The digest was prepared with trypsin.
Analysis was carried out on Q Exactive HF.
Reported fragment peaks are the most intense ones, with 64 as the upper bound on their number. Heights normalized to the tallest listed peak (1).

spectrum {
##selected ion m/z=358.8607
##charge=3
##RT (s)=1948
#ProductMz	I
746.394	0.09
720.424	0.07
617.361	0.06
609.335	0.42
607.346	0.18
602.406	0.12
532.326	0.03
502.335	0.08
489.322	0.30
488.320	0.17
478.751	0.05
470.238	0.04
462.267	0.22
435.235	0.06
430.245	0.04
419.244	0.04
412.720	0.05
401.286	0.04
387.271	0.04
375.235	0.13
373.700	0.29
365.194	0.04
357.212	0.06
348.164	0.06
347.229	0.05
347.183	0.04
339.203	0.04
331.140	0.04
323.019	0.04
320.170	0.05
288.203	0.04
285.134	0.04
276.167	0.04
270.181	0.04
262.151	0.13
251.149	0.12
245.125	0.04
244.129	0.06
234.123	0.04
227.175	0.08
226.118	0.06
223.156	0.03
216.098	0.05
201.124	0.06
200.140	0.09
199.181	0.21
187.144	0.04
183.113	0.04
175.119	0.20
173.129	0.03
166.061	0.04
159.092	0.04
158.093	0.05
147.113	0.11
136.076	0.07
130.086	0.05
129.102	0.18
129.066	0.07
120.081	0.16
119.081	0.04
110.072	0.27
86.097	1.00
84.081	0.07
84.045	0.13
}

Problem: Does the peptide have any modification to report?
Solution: No, there is none to report.

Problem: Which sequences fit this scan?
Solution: TNIHFSLSR
Assignment confidence: firm

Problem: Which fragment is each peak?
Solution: 86.097 -> L/I immonium, 110.072 -> H immonium, 120.081 -> F immonium, 158.093 -> y1-NH3, 173.129 -> int(SL-CO), 175.119 -> y1, 183.113 -> int(SL-H2O), 201.124 -> int(SL), 216.098 -> b2, 223.156 -> int(IH-CO), 245.125 -> y2-NH3, 251.149 -> int(IH), 262.151 -> y2, 285.134 -> int(HF), 365.194 -> int(NIH), 373.700 -> y6²⁺, 375.235 -> y3, 430.245 -> y7²⁺, 462.267 -> y4, 478.751 -> y8-NH3²⁺, 609.335 -> y5, 746.394 -> y6

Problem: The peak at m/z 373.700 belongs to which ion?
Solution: m/z 373.700 is due to y6²⁺, that is, the last 6 residues (HFSLSR), charge 2+.

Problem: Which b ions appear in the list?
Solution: b2.